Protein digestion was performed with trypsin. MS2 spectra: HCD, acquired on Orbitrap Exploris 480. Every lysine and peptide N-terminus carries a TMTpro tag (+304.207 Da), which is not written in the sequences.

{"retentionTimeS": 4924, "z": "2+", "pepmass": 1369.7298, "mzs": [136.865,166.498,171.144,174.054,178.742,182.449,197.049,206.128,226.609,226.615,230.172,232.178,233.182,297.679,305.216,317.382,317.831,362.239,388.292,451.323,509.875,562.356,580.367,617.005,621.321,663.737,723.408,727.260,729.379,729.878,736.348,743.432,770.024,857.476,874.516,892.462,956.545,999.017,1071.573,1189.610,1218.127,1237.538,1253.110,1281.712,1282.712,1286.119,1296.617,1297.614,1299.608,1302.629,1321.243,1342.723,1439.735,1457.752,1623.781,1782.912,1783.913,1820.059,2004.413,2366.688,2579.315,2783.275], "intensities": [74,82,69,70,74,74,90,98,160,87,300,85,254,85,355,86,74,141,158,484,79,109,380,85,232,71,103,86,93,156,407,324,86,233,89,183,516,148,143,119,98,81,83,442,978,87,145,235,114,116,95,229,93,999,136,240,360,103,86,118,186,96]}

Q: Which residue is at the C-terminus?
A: Lysine (K).

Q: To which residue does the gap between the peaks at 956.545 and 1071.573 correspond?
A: The observed gap, 115.028, agrees with the residue mass of aspartate (D), 115.027.

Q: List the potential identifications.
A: GGSDDSSKDPIDVNYEK, firm

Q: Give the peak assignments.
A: 305.216 intact tag | 362.239 b1 | 451.323 y1 | 562.356 y2-H2O | 580.367 y2 | 621.321 b4 | 729.379 b9^2+ | 729.878 b9^2+ iso1 | 736.348 b5 | 743.432 y3 | 857.476 y4 | 956.545 y5 | 1071.573 y6 | 1281.712 y8 | 1342.723 b8 | 1439.735 b9-H2O | 1457.752 b9 | 1782.912 b12 | 1783.913 b12 iso1